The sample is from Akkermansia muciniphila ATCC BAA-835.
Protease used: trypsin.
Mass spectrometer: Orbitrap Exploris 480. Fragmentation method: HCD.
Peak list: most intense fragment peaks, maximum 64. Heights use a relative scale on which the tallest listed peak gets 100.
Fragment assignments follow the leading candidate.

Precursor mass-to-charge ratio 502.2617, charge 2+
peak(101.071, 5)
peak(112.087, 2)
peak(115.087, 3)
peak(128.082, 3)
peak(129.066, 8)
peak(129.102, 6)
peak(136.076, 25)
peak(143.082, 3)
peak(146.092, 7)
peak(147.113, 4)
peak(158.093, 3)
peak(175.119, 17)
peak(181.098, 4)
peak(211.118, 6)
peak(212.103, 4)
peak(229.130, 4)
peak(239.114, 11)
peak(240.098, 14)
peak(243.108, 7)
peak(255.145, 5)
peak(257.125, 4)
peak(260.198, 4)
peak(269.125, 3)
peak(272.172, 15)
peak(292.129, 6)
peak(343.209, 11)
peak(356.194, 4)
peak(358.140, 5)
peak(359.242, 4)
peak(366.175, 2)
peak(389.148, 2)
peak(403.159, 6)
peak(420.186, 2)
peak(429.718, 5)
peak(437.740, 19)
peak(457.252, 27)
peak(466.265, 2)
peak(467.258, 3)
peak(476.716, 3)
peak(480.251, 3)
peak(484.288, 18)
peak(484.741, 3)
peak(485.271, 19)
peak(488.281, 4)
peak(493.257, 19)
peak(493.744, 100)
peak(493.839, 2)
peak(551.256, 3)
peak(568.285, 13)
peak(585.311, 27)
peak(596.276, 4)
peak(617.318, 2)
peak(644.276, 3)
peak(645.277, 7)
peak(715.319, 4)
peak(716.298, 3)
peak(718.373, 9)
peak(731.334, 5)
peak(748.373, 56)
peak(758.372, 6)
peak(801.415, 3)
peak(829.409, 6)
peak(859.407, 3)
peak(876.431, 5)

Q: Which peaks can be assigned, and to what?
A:
ion	m/z
y1 +R	175.119
y3 +LA	359.242
y4 +E	488.281
y5 +E	617.318
y6 +T	718.373
y7²⁺ +R	437.740
b5	645.277
b6 +L	758.372
b7 +A	829.409
y1-NH3	158.093
y2-NH3	229.130
b2-NH3	269.125
a7	801.415
precursor-H2O²⁺	493.257
precursor-NH3²⁺	493.744
imm R-NH3	112.087

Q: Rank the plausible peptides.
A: ERTEELAR, probability 99%
Apparently also in the isolation window: QQYQNAPR, 2+, precursor 502.75. Ions: b2 257.125, y2 272.172, y3 343.209, b3 420.186, y4 457.252, y5 585.311, y6 748.373, y7 876.431